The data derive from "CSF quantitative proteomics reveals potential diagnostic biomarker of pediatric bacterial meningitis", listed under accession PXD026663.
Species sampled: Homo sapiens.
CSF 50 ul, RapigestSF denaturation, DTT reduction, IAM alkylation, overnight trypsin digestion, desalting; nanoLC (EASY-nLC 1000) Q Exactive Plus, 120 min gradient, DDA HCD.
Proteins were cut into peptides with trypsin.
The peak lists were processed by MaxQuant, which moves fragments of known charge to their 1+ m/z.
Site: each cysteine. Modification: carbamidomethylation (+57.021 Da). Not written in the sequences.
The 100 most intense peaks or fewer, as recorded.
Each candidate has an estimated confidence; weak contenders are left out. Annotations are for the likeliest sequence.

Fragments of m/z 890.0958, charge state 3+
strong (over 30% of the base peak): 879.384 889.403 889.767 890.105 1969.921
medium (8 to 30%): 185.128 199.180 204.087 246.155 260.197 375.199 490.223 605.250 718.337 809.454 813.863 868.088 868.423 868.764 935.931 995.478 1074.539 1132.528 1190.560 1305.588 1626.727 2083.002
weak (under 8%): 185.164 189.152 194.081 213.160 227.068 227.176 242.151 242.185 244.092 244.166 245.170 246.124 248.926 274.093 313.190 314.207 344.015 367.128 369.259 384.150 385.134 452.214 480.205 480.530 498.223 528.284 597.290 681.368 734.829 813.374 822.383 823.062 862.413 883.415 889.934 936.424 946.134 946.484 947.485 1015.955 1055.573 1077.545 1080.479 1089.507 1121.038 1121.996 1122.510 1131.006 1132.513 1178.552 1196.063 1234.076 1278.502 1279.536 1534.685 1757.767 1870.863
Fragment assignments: y2 +AR 246.155 | y3 +E 375.199 | y4 +D 490.223 | y5 +N(+0.98) 605.250 | y6 +L 718.337 | y8 +TK 947.485 | y11 +DGA 1190.560 | y12 +D 1305.588 | y13(2+) +Y 734.829 | y15 +GT 1626.727 | y15(2+) 813.863 | y16 +M 1757.767 | y16(2+) 879.384 | y17 +L 1870.863 | y17(2+) 935.931 | y18 +V 1969.921 | y19 +I 2083.002 | y21(2+) +GT 1121.038 | y22(2+) +D 1178.552 | b2 +AI 185.128 | b3 +Q 313.190 | y23-17(2+) 1234.076 | int(IV-28) 185.164 | int(IV) 213.160 | int(IQ) 242.151 | int(KL) 242.185 | int(QD) 244.092 | int(TIV) 314.207 | y17(2+) 13C 936.424
Peptide: AIQDGTIVLMGTYDDGATKLN(+0.98)DEAR (99%)
Modifications: deamidation on N21
Chemical formula: C112H182N30O43S
Monoisotopic mass: 2667.2698 Da
Mass error: -1.6 ppm
Share of listed intensity explained: 36%
Backbone bonds with an ion: 17 of 24
Neutral mass: 2667.266 Da
Order not fixed by the main ion series: A1-I2, G5-T6, G11-T12, D15-A17, T18-K19, A24-R25